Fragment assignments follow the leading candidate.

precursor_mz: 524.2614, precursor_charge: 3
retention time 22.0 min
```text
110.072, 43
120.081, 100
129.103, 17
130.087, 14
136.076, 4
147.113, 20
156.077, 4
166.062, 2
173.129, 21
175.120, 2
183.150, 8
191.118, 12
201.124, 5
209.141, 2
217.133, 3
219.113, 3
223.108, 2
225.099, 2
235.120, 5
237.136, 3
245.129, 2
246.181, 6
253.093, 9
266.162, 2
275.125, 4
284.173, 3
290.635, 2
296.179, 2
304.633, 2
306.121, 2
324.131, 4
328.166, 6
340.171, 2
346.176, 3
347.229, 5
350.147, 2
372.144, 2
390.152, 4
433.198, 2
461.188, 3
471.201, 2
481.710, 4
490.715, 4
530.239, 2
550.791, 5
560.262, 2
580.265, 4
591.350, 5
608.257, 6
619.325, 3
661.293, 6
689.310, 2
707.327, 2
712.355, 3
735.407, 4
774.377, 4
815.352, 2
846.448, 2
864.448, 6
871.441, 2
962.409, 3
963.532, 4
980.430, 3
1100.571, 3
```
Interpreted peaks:
- y1 +K, 147.113
- y2 +V, 246.181
- y3 +T, 347.229
- y5 +PF, 591.350
- y5^2, 296.179
- y7 +GS, 735.407
- y8 +E, 864.448
- y10 +HV, 1100.571
- y10^2, 550.791
- y11^2 +H, 619.325
- y13^2 +AD, 712.355
- b2 +FA, 219.113
- b4 +DH, 471.201
- b5 +H, 608.257
- b5^2, 304.633
- b6 +V, 707.327
- b9 +EGS, 980.430
- b9^2, 490.715
- y1-18, 129.103
- y1-17, 130.087
- b6-18, 689.310
- b9-18, 962.409
- b9-18^2, 481.710
- b10-18^2, 530.239
- a2, 191.118
- a5, 580.265
- internal TV-28, 173.129
- internal TV, 201.124
- internal HV-28, 209.141
- internal PF-28, 217.133
- internal DH-28, 225.099
- internal HV, 237.136
- internal PF, 245.129
- internal DH, 253.093
- internal HH, 275.125
- internal ADH, 324.131
- internal PFT-18, 328.166
- internal PFT, 346.176
- internal DHH, 390.152
- internal ADHH, 461.188
- imm(H), 110.072
- imm(F), 120.081
Likeliest peptide: FADHHVEGSPFTVK
Reliability: very high
PTMs: none
Molecular formula: C72H103N19O21
Matched intensity: 84%
From protein: Calponin-homology (CH) domain-containing protein (HERILL_LOCUS7323, A0A7R8UQY8)
Order taken from the database: G8-S9, P10-F11

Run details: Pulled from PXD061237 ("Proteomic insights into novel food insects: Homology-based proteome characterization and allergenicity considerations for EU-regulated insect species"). Sample details: material: dried whole insect powder. Proteins were subjected to digestion with trypsin. The peptides were measured on Q Exactive HF.